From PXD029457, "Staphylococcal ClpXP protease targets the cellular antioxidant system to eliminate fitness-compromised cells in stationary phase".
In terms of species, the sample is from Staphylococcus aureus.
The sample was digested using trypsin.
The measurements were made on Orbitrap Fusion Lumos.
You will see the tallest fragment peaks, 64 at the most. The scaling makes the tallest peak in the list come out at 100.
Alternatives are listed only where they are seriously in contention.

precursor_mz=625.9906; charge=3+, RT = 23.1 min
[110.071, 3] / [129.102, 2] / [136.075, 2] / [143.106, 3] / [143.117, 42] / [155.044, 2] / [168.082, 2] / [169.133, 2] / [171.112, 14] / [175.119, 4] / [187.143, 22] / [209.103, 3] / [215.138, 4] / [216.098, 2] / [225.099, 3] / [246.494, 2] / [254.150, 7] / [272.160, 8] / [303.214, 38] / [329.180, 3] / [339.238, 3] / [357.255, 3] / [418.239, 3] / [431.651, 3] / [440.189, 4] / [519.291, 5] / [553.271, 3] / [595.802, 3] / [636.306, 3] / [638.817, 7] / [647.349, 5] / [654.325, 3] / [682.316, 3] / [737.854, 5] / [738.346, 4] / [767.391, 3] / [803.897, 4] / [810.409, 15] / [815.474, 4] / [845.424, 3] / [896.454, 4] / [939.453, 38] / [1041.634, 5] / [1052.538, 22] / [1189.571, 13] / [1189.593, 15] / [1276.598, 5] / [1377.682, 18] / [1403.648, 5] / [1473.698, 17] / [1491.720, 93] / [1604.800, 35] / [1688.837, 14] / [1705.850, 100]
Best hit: GITINTSHIEYQTDKR
Confidence: 99%
Modified residues: none | Calculated mass: 1874.9486 Da | Intensity explained: 86% | Bond coverage: 14 of 15 | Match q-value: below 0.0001 | Protein's organism: Staphylococcus aureus
Interpreted peaks:
1705.850 → y14
1491.720 → y12
143.117 → a2
939.453 → y7
303.214 → y2
1604.800 → y13
1052.538 → y8
187.143 → internal IT-CO
1377.682 → y11
1473.698 → y12-H2O
1189.593 → y9
810.409 → y6
1688.837 → y14-NH3
171.112 → b2
272.160 → b3
254.150 → b3-H2O
638.817 → y10 2+
647.349 → y5
519.291 → y4
737.854 → y12-NH3 2+
175.119 → y1
215.138 → internal IT
440.189 → internal NTSH
418.239 → y3
329.180 → internal TIN
110.071 → imm H
225.099 → internal SH
216.098 → internal NT
136.075 → imm Y